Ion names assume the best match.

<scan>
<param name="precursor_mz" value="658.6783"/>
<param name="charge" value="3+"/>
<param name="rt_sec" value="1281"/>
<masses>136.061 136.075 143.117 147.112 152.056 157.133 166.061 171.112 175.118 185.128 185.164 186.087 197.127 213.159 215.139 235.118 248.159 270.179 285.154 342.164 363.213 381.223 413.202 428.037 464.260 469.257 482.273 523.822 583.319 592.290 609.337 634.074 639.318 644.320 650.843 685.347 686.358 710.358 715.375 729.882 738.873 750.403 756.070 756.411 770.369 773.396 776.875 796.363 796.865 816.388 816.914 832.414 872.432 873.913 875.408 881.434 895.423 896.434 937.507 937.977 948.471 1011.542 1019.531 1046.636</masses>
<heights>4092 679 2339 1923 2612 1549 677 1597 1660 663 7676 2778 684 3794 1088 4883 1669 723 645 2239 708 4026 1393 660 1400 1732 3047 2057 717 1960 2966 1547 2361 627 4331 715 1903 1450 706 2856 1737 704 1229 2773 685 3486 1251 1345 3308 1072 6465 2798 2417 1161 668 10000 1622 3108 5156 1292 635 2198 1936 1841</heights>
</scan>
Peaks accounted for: y_1 +R = 175.118; y_11 2+ = 650.843; y_13 2+ +SA = 729.882; y_14 2+ +S = 773.396; y_15 2+ +S = 816.914; y_16 2+ +E = 881.434; y_17 2+ +L = 937.977; b_2 +VL = 213.159; y_16-H2O 2+ = 872.432; a_2 = 185.164
Proposed peptide: VLESSSAPHGGVVFFERR [highly likely, 90%]
Modifications: none; Precursor mass error: +0.6 ppm; Intensity explained: 31%; Bond coverage: 7 of 17; Protein match: DUF2794 domain-containing protein (CCNA_03779, A0A0H3CCI8); Position in protein: 2-19; Species: Caulobacter vibrioides; Neutral mass: 1973.013 Da

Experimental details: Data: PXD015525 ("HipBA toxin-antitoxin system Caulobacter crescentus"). Species sampled: Caulobacter vibrioides NA1000. Enzymatic digestion was performed using trypsin. Instrument = Q Exactive; fragmentation = HCD.